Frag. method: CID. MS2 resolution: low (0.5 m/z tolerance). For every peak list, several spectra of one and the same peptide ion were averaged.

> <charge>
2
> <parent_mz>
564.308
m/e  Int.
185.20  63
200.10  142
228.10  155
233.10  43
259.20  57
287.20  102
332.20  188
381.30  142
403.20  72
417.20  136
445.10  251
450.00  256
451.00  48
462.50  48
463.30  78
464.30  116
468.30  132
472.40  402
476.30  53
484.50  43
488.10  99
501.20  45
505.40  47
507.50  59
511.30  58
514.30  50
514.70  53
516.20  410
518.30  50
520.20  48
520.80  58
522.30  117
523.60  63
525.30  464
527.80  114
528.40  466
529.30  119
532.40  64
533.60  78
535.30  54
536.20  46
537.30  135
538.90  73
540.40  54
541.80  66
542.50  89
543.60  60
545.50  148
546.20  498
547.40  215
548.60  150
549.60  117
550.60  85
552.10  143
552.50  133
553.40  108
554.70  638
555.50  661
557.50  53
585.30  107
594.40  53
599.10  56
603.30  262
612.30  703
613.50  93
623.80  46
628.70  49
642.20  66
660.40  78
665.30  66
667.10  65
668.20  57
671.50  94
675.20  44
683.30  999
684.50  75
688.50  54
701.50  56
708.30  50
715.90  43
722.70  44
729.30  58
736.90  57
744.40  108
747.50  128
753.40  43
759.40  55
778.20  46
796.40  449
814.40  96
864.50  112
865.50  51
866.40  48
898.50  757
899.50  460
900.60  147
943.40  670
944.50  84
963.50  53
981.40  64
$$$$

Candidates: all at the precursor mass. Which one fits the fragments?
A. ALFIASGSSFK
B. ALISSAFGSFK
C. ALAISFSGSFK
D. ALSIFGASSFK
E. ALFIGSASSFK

A, peptide ALFIASGSSFK.

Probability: 0.99
Assigned peaks: 381.30 -> y3 | 468.30 -> y4 | 525.30 -> y5 | 612.30 -> y6 | 683.30 -> y7 | 796.40 -> y8 | 943.40 -> y9 | 472.40 -> y9^2+ | 185.20 -> b2 | 332.20 -> b3 | 516.20 -> b5 | 603.30 -> b6 | 660.40 -> b7 | 747.50 -> b8 | 981.40 -> b10 | 665.30 -> y7-H2O | 585.30 -> b6-H2O | 729.30 -> b8-H2O | 963.50 -> b10-H2O | 417.20 -> a4 | 555.50 -> parent-H2O^2+ | 944.50 -> y9 13C